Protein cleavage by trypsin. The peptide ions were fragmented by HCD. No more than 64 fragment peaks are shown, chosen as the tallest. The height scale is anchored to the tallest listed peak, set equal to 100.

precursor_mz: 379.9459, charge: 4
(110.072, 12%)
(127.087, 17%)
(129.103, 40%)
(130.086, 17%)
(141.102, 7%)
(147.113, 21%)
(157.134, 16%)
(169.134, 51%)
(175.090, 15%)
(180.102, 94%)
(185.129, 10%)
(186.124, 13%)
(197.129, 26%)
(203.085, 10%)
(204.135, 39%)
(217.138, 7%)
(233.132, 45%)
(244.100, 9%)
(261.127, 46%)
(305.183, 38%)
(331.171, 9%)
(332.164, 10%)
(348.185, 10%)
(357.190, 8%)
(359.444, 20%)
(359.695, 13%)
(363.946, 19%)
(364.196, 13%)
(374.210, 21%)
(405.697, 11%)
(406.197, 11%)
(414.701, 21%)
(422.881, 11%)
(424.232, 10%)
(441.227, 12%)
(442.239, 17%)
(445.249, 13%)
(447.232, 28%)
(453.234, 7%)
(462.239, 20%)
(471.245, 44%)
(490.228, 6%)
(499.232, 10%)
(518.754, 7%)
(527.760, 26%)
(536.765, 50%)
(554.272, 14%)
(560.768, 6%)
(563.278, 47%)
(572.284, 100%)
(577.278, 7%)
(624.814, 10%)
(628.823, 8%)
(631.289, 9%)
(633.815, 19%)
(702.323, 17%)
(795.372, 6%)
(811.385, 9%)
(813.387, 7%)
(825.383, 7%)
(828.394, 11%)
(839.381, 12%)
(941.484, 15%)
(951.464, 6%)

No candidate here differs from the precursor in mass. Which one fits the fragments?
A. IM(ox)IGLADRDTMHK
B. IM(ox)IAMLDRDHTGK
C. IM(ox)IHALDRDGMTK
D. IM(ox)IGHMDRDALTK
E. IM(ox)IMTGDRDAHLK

B, peptide IM(ox)IAMLDRDHTGK. Matches among the b and y ions: 6 for A, 15 for B, 5 for C, 5 for D and 6 for E.

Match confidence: high, 99%
Identified fragments:
147.113 → y1
204.135 → y2
305.183 → y3
442.239 → y4
357.190 → y6 2+
828.394 → y7
414.701 → y7 2+
941.484 → y8
471.245 → y8 2+
536.765 → y9 2+
572.284 → y10 2+
628.823 → y11 2+
261.127 → b2
374.210 → b3
445.249 → b4
129.103 → y1-H2O
130.086 → y1-NH3
186.124 → y2-H2O
424.232 → y4-H2O
348.185 → y6-H2O 2+
405.697 → y7-H2O 2+
462.239 → y8-H2O 2+
527.760 → y9-H2O 2+
563.278 → y10-H2O 2+
197.129 → b2-CH4SO
233.132 → a2
363.946 → precursor-CH4SO 4+
157.134 → internal IA-CO
175.090 → internal AM-CO
185.129 → internal IA
203.085 → internal AM
332.164 → internal M(ox)IA
110.072 → H immonium
364.196 → precursor-CH4SO 4+ isotope
406.197 → y7-H2O 2+ isotope